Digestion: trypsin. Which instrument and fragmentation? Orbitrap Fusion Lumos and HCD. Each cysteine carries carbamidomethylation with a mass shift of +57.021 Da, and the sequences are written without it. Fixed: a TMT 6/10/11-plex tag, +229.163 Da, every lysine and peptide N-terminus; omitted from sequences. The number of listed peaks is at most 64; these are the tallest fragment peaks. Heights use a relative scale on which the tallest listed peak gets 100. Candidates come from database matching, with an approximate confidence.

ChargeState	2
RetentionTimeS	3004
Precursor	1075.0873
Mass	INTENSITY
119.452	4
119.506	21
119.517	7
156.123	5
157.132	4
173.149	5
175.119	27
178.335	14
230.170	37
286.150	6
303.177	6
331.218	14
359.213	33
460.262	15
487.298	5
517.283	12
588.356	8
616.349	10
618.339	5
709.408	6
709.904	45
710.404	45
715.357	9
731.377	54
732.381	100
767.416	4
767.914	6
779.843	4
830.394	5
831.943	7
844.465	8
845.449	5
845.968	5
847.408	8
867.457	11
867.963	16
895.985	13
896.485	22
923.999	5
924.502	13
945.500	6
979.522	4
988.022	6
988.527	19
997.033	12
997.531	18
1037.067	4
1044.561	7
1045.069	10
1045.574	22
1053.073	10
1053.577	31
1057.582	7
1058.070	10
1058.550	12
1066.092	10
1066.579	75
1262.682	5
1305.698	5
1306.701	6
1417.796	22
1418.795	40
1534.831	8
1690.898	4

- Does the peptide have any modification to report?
  None.

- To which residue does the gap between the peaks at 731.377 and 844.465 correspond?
  The interval measures 113.088 and matches leucine or isoleucine (L/I), residue mass 113.084.

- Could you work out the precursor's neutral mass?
  2148.160 Da, which is the difference m/z − 1.00728 multiplied by 2.

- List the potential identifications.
  ETGVDLTKDNMALQR
P(correct): 99%

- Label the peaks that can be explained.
  175.12: y1 | 230.17: cleaved tag | 286.15: y2-NH3 | 303.18: y2 | 331.22: a1 | 359.21: b1 | 460.26: b2 | 487.30: y4 | 517.28: b3 | 588.36: a4 | 616.35: b4 | 618.34: y5 | 709.41: b9^2 | 709.90: y10^2 | 710.40: y10^2 13C | 715.36: y6-NH3 | 731.38: b5 | 732.38: y6 | 767.42: y11^2 | 767.91: y11^2 13C | 830.39: y7-NH3 | 831.94: b11^2 | 844.47: b6 | 845.45: y13^2 | 847.41: y7 | 867.46: b12^2 | 867.96: b12^2 13C | 895.99: y14^2 | 896.49: y14^2 13C | 924.00: b13^2 | 945.50: b7 | 979.52: b14-NH3^2 | 988.02: b14^2 | 1066.09: precursor-H2O^2 | 1066.58: precursor-NH3^2 | 1305.70: y9 | 1306.70: y9 13C | 1417.80: b9 | 1418.80: y10

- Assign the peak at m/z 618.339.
  That peak, m/z 618.339, is y5: the last 5 residues (MALQR), charge 1+.

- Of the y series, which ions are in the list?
  y1, y2, y4, y5, y6, y7, y9, y10, y11, y13 and y14.

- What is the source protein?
  Stress-70 protein, mitochondrial (HSPA9, P38646), residues 293 to 307.

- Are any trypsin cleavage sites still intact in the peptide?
  Yes: after K8 (1 in all).